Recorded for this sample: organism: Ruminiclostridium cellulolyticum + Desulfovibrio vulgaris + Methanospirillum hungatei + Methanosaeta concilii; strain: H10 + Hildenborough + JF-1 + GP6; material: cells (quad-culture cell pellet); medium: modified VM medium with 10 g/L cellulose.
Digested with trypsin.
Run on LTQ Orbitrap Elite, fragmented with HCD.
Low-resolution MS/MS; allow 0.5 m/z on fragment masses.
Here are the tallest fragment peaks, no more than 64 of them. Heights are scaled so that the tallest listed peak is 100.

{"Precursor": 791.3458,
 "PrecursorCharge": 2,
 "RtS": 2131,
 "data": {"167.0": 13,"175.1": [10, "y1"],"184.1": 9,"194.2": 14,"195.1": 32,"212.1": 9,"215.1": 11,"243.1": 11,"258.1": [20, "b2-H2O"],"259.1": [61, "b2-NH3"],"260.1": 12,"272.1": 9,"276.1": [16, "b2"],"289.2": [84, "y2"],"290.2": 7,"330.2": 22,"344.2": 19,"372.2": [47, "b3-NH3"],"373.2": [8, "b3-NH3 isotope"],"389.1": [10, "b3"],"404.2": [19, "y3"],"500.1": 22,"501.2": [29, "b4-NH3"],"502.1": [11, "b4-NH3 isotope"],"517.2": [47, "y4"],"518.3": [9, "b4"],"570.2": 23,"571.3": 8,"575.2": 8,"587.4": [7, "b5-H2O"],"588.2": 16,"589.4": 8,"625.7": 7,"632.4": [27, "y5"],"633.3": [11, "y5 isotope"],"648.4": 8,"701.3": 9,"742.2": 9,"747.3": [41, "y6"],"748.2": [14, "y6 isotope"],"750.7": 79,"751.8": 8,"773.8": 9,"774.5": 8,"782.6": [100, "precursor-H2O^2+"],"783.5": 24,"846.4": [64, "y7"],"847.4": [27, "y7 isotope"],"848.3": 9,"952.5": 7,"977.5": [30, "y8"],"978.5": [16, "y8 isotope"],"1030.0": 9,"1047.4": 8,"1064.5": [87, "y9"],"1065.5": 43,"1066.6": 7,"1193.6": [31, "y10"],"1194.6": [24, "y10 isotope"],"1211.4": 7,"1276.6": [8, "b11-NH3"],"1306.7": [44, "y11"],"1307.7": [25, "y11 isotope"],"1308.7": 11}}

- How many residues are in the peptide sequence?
  Number of residues: 13.

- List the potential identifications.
  QM[+15.9949]LESMVDDIDNR
Confidence: 99%